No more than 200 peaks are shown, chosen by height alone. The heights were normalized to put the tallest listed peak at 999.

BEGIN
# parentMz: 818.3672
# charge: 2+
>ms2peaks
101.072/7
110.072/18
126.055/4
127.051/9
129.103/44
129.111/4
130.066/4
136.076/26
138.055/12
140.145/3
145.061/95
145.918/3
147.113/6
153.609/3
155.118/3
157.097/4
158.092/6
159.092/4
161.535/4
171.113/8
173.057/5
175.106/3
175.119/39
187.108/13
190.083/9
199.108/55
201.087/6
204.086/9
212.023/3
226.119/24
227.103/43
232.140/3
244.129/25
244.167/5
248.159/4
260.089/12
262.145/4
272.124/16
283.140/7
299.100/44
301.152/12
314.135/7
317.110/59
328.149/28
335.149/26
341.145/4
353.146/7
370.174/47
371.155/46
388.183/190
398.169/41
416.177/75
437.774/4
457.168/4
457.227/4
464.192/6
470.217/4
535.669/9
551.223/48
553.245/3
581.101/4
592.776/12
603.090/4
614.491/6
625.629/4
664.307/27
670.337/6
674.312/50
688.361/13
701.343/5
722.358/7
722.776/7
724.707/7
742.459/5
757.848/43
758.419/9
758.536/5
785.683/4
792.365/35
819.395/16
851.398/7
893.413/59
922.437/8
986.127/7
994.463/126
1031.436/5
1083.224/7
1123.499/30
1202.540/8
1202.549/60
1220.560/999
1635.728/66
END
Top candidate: SGN[+0.9840]GVPETTQLSEC[+57.0215]R
P(correct): 0.98
Other possibilities: n/a
Modified residues: deamidation on N3 and carbamidomethylation on C14
Molecular formula: C64H106N20O28S
Error: -0.5 ppm
Intensity explained: 79%
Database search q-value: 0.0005
Protein match: MEX67-like NTF2-like domain-containing protein (Tb11.22.0004, Q386S2)
Position in protein: 389-403
Organism: Trypanosoma brucei
Residues the ladder does not order: S1-G2
What each peak is: 175.119 is y_1, 335.149 is y_2, 464.192 is y_3, 551.223 is y_4, 664.307 is y_5, 792.365 is y_6, 893.413 is y_7, 994.463 is y_8, 1123.499 is y_9, 1220.560 is y_10, 145.061 is b_2, 260.089 is b_3, 317.110 is b_4, 416.177 is b_5, 158.092 is y_1-NH3, 553.245 is y_9-H2O^2, 1202.549 is y_10-H2O, 127.051 is b_2-H2O, 299.100 is b_4-H2O, 398.169 is b_5-H2O, 388.183 is a_5, 1635.728 is parent, 129.103 is int. GV-CO, 157.097 is int. GV, 173.057 is int. GN[+0.9840], 199.108 is int. PE-CO, 227.103 is int. PE, 272.124 is int. N[+0.9840]GV, 328.149 is int. PET, 670.337 is int. PETTQL, 101.072 is imm Q

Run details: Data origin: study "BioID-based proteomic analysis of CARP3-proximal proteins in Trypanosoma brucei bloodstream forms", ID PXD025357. In terms of species, the sample is from Trypanosoma brucei. The study asks which proteins lie close to the flagellar tip protein CARP3, which is needed for social motility and tsetse fly salivary gland colonization in Trypanosoma brucei. Sample details: material: cells; time: bloodstream form. The proteins had been digested by trypsin. Data acquired on Q Exactive. Peaks come from MaxQuant's processed lists, in which most multiply charged fragments are given as 1+.